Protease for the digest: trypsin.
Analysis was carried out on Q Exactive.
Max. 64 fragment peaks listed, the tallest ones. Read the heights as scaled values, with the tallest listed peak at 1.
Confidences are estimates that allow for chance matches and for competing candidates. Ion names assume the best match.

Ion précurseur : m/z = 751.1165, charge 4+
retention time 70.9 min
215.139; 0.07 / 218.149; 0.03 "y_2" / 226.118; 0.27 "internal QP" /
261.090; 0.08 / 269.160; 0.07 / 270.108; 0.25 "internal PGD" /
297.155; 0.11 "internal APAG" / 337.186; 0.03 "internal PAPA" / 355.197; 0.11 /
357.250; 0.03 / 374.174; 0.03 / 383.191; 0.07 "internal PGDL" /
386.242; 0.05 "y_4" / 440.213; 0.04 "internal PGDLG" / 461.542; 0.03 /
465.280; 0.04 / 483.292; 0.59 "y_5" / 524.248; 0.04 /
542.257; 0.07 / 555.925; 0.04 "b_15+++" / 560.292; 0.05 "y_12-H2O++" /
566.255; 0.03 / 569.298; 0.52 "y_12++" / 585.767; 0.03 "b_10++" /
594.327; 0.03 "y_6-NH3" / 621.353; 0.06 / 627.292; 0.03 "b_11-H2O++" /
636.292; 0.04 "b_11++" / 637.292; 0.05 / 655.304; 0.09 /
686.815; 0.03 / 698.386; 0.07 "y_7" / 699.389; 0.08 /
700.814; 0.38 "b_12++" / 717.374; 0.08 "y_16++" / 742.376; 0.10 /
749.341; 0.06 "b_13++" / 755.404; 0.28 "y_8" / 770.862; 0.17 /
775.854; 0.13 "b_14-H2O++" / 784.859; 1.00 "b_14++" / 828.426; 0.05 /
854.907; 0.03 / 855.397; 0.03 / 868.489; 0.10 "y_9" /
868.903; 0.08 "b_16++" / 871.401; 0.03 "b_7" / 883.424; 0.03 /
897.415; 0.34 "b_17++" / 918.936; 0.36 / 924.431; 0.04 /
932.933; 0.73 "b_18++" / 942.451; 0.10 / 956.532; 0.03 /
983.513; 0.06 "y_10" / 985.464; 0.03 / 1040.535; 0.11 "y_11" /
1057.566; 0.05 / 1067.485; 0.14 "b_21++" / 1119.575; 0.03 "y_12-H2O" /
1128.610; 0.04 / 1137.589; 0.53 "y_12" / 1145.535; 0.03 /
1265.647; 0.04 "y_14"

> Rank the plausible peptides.
* NRDRAEEPMATEPAPAGAPGDLGSQPPAAK (high, 99%)

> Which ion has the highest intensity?
m/z 784.859 is labelled b_14++, which refers to the first 14 residues (NRDRAEEPMATEPA), charge 2+.

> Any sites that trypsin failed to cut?
2, namely after R2 and R4.

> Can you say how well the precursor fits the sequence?
Error in ppm: +0.3 (calculated m/z 751.1163).

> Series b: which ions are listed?
b7, b10, b11, b12, b13, b14, b15, b16, b17, b18 and b21.